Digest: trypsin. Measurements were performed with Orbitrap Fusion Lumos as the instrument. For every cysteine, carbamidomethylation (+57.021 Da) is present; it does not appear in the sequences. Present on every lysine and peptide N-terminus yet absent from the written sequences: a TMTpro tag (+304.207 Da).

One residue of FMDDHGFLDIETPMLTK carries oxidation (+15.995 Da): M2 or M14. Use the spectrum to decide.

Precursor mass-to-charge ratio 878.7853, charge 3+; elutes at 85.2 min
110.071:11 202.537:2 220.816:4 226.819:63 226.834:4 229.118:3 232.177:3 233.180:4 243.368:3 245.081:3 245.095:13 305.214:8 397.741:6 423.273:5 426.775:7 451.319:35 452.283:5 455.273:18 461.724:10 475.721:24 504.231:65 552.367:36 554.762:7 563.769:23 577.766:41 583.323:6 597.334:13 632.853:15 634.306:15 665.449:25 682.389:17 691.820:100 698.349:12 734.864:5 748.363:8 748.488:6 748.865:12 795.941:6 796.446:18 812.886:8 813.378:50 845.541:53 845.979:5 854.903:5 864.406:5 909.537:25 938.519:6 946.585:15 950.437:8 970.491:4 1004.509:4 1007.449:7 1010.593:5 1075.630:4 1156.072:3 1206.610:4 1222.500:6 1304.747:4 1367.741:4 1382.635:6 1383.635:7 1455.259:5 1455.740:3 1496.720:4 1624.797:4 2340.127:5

With the modification on M14 there is a fit to b(6)^2 at 504.231, b(9)^2 at 691.820 and b(4) at 813.378; with it on M2 there is not. The modified site is M14, giving FMDDHGFLDIETPM[Oxidation]LTK.

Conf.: 99%
Fragment ions:
mz,ion
110.071,immonium H
229.118,int LD
245.095,int PM[Oxidation]
305.214,cleaved tag
397.741,y(4)-18^2
423.273,y(5)-64^2
451.319,y(1)
452.283,b(1)
455.273,y(5)^2
475.721,b(5)^2
504.231,b(6)^2
552.367,y(2)
577.766,b(7)^2
583.323,b(2)
634.306,b(8)^2
665.449,y(3)
691.820,b(9)^2
698.349,b(3)
748.363,b(10)^2
748.488,y(4)-64
748.865,b(10)^2 M+1
812.886,b(11)^2
813.378,b(4)
845.541,y(5)-64
909.537,y(5)
946.585,y(6)-64
950.437,b(5)
1007.449,b(6)
1010.593,y(6)
1075.630,y(7)-64
1367.741,y(9)
1382.635,b(9)
1383.635,b(9) M+1